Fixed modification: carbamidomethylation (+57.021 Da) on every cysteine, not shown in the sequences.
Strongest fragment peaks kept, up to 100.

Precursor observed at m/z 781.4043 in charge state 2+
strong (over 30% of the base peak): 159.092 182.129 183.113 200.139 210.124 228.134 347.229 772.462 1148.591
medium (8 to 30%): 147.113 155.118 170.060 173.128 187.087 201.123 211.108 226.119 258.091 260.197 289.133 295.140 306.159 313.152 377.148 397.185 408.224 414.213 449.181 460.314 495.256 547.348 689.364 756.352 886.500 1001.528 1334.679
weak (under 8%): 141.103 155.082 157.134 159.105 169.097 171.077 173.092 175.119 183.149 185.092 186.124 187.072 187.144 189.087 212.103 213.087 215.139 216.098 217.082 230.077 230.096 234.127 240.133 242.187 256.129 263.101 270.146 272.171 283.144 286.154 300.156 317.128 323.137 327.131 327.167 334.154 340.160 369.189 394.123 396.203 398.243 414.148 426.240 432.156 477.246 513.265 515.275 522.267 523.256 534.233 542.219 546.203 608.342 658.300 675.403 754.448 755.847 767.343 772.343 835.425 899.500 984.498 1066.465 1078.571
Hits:
1. QVWFDNPQSISLK: confident, 99%
Modifications: none; Formula: C72H108N18O21; Monoisotopic mass: 1560.7936 Da; Bond coverage: 11 of 12; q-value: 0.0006; Measured neutral mass: 1560.794 Da
Annotation: y1 = 147.11; immonium W = 159.09; internal SI-CO = 173.13; internal SI-H2O = 183.11; a2 = 200.14; internal SI = 201.12; b2-H2O = 210.12; b2-NH3 = 211.11; internal NP = 212.10; internal QS = 216.10; internal PQ = 226.12; b2 = 228.13; internal DN = 230.08; y2-H2O = 242.19; y2 = 260.20; internal FD = 263.10; internal VW = 286.15; internal PQS-H2O = 295.14; internal WF-CO = 306.16; internal PQS = 313.15; internal DNP = 327.13; internal WF = 334.15; internal NPQ = 340.16; y3 = 347.23; internal FDN = 377.15; b3-H2O = 396.20; b3-NH3 = 397.19; b3 = 414.21; internal WFD = 449.18; y4 = 460.31; internal PQSIS = 513.27; y5 = 547.35; b5-H2O = 658.30; y6 = 675.40; y7-H2O = 754.45; b6-H2O = 772.34; y7 = 772.46; y8 = 886.50; y9-NH3 = 984.50; y9 = 1001.53; y10 = 1148.59; y11 = 1334.68

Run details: organism=Equus caballus. The sample was digested using trypsin. The peptide ions were fragmented by HCD.